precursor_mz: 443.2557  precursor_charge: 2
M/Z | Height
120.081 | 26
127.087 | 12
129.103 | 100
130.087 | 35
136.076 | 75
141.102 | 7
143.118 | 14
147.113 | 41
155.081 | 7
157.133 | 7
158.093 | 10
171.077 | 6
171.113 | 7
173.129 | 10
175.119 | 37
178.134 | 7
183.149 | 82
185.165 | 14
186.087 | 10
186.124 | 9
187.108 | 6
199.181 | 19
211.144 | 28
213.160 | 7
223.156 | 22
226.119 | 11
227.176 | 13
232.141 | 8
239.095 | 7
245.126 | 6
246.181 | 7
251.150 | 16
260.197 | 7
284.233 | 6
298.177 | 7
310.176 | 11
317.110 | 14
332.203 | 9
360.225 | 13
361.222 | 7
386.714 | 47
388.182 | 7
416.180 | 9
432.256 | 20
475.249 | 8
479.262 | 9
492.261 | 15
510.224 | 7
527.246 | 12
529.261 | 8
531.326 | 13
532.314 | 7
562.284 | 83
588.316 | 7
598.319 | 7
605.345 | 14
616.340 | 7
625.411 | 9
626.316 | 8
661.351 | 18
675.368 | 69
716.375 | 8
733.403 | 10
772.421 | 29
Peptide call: IPLSDNVK (99%)
PTMs: none
Chemical formula: C39H68N10O13
Theoretical neutral mass: 884.4967 Da
Mass error: +0.1 ppm
Neutral mass: 884.497 Da
Residues the ladder does not order: none
Peak identities: 129.103 [y1-18], 130.087 [y1-17], 147.113 [y1], 183.149 [a2], 211.144 [b2], 246.181 [y2], 298.177 [internal PLS], 317.110 [internal SDN], 360.225 [y3], 386.714 [y7^2+], 416.180 [internal SDNV], 475.249 [y4], 527.246 [internal PLSDN], 562.284 [y5], 626.316 [internal PLSDNV], 675.368 [y6], 772.421 [y7]

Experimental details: The digestion used trypsin. Note that the data were acquired on Q Exactive with HCD fragmentation.